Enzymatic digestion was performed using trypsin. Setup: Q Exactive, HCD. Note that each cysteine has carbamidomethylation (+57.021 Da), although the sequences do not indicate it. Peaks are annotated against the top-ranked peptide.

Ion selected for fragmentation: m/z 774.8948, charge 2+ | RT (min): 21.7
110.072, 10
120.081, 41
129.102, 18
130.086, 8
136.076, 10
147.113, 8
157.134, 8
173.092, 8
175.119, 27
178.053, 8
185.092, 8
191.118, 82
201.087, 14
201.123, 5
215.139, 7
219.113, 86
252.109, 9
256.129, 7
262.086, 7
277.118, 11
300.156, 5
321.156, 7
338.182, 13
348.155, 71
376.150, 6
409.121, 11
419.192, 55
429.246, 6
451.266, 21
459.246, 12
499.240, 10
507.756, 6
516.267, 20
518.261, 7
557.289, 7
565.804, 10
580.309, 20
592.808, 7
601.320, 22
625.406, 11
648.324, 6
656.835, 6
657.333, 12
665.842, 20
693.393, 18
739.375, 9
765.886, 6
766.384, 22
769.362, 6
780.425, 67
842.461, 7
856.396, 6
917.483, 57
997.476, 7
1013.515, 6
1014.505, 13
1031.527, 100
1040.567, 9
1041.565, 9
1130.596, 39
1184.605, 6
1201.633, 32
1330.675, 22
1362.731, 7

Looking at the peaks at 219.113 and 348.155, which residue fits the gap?
The interval measures 129.042 and matches glutamate (E), residue mass 129.043.

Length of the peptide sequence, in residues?
13 residues in total.

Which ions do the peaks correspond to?
Imm-H	110.072
Imm-F	120.081
Imm-Y	136.076
int EA-CO	173.092
y1+	175.119
a2+	191.118
int EA	201.087
int SI	201.123
b2+	219.113
int NH	252.109
int FE	277.118
int EAV	300.156
y2-NH3+	321.156
y2+	338.182
b3+	348.155
b4+	419.192
y3+	451.266
y7++	459.246
y8-NH3++	507.756
y8++	516.267
b5+	518.261
y9-NH3++	557.289
y9++	565.804
y4+	580.309
y10-NH3++	592.808
y10++	601.320
y11-H2O++	656.835
y11-NH3++	657.333
y11++	665.842
y5+	693.393
y12++	739.375
prec-H2O++	765.886
prec-NH3++	766.384
b7+	769.362
y6+	780.425
b8+	856.396
y7+	917.483
y8-H2O+	1013.515
y8-NH3+	1014.505
y8+	1031.527
y9+	1130.596
y10-NH3+	1184.605
y10+	1201.633
y11+	1330.675

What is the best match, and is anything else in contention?
AFEAVNHSIELYR
Reliability: confident, 99%
Not ruled out: none

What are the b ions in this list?
b2, b3, b4, b5, b7 and b8.

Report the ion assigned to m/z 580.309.
m/z 580.309, ion y4+, the last 4 residues (ELYR), charge 1+.

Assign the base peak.
At m/z 1031.527: y8+, corresponding to the last 8 residues (NHSIELYR), charge 1+.

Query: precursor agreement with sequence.
The theoretical value, m/z 774.8939, yields a relative error of +1.2 ppm.